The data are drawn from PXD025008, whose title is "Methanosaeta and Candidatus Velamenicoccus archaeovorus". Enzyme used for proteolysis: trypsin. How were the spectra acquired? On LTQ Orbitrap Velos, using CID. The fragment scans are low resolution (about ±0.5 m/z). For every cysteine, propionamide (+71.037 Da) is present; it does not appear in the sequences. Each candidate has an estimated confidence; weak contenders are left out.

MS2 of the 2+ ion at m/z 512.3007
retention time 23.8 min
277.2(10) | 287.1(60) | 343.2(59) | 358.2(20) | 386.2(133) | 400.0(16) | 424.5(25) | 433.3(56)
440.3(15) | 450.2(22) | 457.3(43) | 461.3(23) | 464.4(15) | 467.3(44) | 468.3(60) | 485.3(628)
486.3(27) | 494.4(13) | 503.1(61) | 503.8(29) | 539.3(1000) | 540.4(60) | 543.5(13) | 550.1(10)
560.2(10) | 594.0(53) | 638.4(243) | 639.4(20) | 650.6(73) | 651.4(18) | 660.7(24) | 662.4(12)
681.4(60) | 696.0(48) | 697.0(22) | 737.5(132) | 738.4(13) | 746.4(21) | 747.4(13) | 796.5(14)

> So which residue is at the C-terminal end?
R, arginine.

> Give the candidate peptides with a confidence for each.
TGQVVPVPAR
Confidence: 99%

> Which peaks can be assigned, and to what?
ion	m/z
b3	287.1
y3	343.2
a4	358.2
b4	386.2
y8^2+	433.3
a5	457.3
b5-H2O	467.3
b5-NH3	468.3
b5	485.3
b5 iso1	486.3
y5	539.3
y5 iso1	540.4
y6	638.4
y6 iso1	639.4
b7	681.4
y7	737.5
y7 iso1	738.4

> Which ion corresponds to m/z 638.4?
m/z 638.4 is y6: the last 6 residues (VPVPAR), charge 1+.

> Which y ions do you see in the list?
y3, y5, y6, y7 and y8.

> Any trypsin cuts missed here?
Missed cleavages: none.

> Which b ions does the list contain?
b3, b4, b5 and b7.